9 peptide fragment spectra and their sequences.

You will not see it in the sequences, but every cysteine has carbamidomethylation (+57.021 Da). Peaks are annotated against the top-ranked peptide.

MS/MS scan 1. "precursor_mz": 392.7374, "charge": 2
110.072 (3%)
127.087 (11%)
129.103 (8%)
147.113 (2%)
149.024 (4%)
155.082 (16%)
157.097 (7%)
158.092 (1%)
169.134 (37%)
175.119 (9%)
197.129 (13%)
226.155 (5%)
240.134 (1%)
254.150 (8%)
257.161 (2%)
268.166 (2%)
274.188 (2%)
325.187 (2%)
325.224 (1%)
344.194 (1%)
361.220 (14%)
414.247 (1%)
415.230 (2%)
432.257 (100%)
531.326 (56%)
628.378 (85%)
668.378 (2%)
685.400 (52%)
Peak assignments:
175.119	y1 +R
274.188	y2 +V
361.220	y3 +S
432.257	y4 +A
531.326	y5 +V
628.378	y6 +P
685.400	y7 +G
157.097	b2 +VG
254.150	b3 +P
158.092	y1-NH3
257.161	y2-NH3
344.194	y3-NH3
414.247	y4-H2O
415.230	y4-NH3
668.378	y7-NH3
129.103	a2
226.155	a3
127.087	int GP-CO
155.082	int GP
169.134	int PV-CO
197.129	int PV
268.166	int PVA
325.187	int GPVA
Possible identities:
- VGPVASVR, very high
Molecular formula: C34H61N11O10 | Mass error: -0.1 ppm | Matched intensity: 98%

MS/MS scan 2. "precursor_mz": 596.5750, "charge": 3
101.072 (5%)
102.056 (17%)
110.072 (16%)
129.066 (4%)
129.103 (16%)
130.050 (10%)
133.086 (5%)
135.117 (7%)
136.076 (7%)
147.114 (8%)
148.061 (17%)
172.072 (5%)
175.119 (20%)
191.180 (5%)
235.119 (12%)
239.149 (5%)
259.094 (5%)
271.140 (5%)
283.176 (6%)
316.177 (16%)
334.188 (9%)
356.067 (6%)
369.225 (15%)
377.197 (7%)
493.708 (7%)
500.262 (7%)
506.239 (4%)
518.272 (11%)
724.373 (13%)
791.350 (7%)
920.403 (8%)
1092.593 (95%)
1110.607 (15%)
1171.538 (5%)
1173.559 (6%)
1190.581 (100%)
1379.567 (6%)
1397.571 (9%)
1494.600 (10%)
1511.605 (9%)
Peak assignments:
148.061	y1 +E
235.119	b2 +HP
334.188	b3 +V
518.272	b5 +PS
1397.571	b13
1511.605	b14 +N
130.050	y1-H2O
259.094	y2-H2O
316.177	b3-H2O
500.262	b5-H2O
1379.567	b13-H2O
1494.600	b14-NH3
102.056	immonium E
110.072	immonium H
Possible identities:
- HPVPSPEGDHDDNNEE, high
Molecular formula: C72H102N22O32 | Mass error: +0.1 ppm | Matched intensity: 29%

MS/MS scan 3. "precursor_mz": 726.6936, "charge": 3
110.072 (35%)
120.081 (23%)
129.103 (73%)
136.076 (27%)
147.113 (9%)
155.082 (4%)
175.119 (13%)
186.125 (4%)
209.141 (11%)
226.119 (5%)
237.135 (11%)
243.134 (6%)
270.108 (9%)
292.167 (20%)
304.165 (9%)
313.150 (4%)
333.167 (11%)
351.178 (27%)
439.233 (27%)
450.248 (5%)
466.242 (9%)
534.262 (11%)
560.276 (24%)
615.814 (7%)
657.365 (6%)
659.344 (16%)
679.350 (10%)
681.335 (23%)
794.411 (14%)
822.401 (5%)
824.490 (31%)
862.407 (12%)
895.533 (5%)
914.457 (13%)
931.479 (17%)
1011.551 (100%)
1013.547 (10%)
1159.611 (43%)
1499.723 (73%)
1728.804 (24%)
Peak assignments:
175.119	y1 +R
534.262	y5
681.335	y6 +F
794.411	y7 +L
931.479	y8 +H
466.242	y8++
615.814	y11++ +EGI
1499.723	y14 +PGD
1728.804	y17 +TGA
914.457	y18++ +V
351.178	b3 +NVH
450.248	b4 +V
679.350	b7 +TGA
333.167	b3-H2O
186.125	a2
155.082	int PG
209.141	int VH-CO
226.119	int GAP
237.135	int VH
270.108	int PGD
110.072	immonium H
120.081	immonium F
Possible identities:
- NVHVTGAPGDEGIHLFGTSNR, high
Molecular formula: C93H144N30O31 | Mass error: -1.1 ppm | Matched intensity: 46%

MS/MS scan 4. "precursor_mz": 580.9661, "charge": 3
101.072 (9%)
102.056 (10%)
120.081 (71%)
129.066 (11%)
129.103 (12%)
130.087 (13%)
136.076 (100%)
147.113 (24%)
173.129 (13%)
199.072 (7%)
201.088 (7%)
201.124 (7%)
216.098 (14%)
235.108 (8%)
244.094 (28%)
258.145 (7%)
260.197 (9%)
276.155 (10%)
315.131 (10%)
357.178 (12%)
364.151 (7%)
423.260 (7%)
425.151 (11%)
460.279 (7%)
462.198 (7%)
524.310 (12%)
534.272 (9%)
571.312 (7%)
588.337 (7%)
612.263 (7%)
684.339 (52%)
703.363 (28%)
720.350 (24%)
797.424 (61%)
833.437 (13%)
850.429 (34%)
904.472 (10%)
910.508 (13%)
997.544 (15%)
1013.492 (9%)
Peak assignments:
147.113	y1 +K
260.197	y2 +I
423.260	y3 +Y
524.310	y4 +T
684.339	y5 +C
797.424	y6 +L
910.508	y7 +L
997.544	y8 +S
244.094	b2 +NE
357.178	b3 +I
129.103	y1-H2O
130.087	y1-NH3
216.098	a2
101.072	int AG-CO
129.066	int AG
173.129	int SL-CO
201.124	int SL
425.151	int CTY
102.056	immonium E
136.076	immonium Y
Possible identities:
- NEITSAGASLLCTYIK, very high
Molecular formula: C75H125N19O26S | Mass error: +0.0 ppm | Matched intensity: 60%

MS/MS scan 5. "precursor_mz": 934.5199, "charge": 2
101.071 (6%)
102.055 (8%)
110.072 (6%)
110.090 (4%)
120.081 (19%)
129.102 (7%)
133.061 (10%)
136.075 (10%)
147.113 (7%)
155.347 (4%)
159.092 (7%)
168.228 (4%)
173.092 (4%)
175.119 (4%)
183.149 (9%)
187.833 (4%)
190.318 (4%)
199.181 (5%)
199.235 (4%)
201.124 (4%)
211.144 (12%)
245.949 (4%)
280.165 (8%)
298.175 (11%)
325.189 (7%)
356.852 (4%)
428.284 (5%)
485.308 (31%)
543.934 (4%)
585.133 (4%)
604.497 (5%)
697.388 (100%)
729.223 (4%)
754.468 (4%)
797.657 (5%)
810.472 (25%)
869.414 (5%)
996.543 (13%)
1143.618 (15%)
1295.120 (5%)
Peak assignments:
147.113	y1 +K
428.284	y4 +PAL
485.308	y5 +G
697.388	y7 +PD
810.472	y8 +L
996.543	y9 +W
1143.618	y10 +F
129.102	y1-H2O
183.149	int PL-CO
201.124	int LS
211.144	int PL
280.165	int SPL-H2O
298.175	int SPL
101.071	immonium Q
120.081	immonium F
159.092	immonium W
Possible identities:
- VSPLSLQFWLPDGPALK, high
Molecular formula: C90H138N20O23 | Mass error: +0.5 ppm | Matched intensity: 70%

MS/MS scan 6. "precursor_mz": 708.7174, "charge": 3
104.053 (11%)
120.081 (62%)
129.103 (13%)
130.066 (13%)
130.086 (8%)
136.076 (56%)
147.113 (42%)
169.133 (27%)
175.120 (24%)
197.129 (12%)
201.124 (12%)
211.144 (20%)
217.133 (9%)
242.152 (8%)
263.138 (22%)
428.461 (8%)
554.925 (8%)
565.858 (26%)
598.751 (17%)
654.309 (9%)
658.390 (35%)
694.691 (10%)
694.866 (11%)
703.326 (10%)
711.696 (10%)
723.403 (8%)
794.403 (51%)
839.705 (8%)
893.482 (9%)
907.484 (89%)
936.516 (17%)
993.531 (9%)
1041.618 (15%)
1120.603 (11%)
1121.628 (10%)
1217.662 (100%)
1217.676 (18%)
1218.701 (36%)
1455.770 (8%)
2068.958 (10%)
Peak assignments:
147.113	y1 +K
936.516	y8
1120.603	y10 +PS
1217.662	y11 +P
794.403	b7
907.484	b8 +L
129.103	y1-H2O
130.086	y1-NH3
211.144	int PL
120.081	immonium F
Possible identities:
- KPNPLDELPPSPFVLDAFK, high
Molecular formula: C101H154N22O28 | Mass error: +0.0 ppm | Matched intensity: 47%

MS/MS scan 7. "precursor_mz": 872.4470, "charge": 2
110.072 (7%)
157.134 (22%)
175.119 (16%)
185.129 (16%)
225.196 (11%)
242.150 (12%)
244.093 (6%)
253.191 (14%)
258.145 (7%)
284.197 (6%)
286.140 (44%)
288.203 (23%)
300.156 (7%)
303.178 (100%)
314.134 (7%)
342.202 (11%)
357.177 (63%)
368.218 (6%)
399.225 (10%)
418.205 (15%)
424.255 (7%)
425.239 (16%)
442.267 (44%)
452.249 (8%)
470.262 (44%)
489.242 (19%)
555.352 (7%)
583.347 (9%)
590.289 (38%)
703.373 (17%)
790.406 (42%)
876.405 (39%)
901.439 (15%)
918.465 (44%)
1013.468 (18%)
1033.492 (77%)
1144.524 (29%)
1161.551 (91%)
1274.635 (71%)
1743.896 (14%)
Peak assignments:
175.119	y1 +R
303.178	y2 +Q
418.205	y3 +D
489.242	y4 +A
590.289	y5 +T
703.373	y6 +L
790.406	y7 +S
918.465	y8 +Q
1033.492	y9 +D
1161.551	y10 +Q
1274.635	y11 +L
185.129	b2 +AL
300.156	b3 +D
357.177	b4 +G
470.262	b5 +L
583.347	b6 +L
901.439	y8-NH3
1144.524	y10-NH3
452.249	b5-H2O
157.134	a2
442.267	a5
555.352	a6
1743.896	prec
242.150	int LQ
244.093	int QD
284.197	int GLL
286.140	int LDG
399.225	int LDGL
Possible identities:
- ALDGLLQDQSLTADQR, very high
Molecular formula: C72H122N22O28 | Mass error: -0.3 ppm | Matched intensity: 84%

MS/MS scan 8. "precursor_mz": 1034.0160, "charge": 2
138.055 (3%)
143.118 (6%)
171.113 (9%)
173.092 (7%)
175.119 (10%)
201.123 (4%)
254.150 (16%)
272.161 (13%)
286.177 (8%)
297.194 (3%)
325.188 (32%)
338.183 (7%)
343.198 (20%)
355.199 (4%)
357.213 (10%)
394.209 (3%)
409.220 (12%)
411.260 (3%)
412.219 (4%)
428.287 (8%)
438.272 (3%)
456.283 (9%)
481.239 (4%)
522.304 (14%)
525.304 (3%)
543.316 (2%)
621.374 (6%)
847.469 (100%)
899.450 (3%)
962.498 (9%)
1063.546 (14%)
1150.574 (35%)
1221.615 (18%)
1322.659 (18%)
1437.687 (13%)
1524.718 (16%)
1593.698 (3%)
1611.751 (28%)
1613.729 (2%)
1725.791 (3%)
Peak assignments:
175.119	y1 +R
338.183	y2 +Y
409.220	y3 +A
522.304	y4 +L
621.374	y5 +V
847.469	y7 +PE
962.498	y8 +D
1063.546	y9 +T
1150.574	y10 +S
1221.615	y11 +A
1322.659	y12 +T
1437.687	y13 +D
1524.718	y14 +S
1611.751	y15 +S
171.113	b2 +AV
272.161	b3 +T
343.198	b4 +A
456.283	b5 +L
543.316	b6 +S
254.150	b3-H2O
325.188	b4-H2O
438.272	b5-H2O
525.304	b6-H2O
899.450	b10-H2O
143.118	a2
428.287	a5
173.092	int TA
201.123	int VT
286.177	int TAL
Possible identities:
- AVTALSSDTASTDPEVLAYR, very high
Molecular formula: C88H143N23O34 | Mass error: +0.3 ppm | Matched intensity: 91%

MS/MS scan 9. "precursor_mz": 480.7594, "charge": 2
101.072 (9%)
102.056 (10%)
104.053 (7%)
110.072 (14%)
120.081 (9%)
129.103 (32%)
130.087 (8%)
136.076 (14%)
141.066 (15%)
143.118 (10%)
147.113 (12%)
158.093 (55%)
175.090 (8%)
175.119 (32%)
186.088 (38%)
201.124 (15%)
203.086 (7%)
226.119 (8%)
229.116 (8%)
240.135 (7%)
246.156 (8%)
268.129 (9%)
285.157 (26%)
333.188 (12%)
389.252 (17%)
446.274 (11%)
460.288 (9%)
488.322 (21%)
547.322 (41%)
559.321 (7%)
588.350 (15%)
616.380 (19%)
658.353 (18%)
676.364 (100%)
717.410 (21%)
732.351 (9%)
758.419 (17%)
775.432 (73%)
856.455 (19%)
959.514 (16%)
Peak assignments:
175.119	y1 +R
246.156	y2 +A
333.188	y3 +S
446.274	y4 +L
547.322	y5 +T
676.364	y6 +E
775.432	y7 +V
186.088	b2 +NA
285.157	b3 +V
658.353	y6-H2O
268.129	b3-NH3
158.093	a2
201.124	int LS
102.056	immonium E
Possible identities:
- NAVETLSAR, very high
Molecular formula: C39H69N13O15 | Mass error: +0.7 ppm | Matched intensity: 57%

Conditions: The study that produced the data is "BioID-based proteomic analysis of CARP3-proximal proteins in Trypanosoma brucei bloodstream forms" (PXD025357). Species sampled: Trypanosoma brucei. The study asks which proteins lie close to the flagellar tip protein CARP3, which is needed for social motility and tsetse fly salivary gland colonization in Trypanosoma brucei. The proteins were cleaved with trypsin. Spectrometer: Q Exactive. Note that fragments of known charge are reported as if singly charged.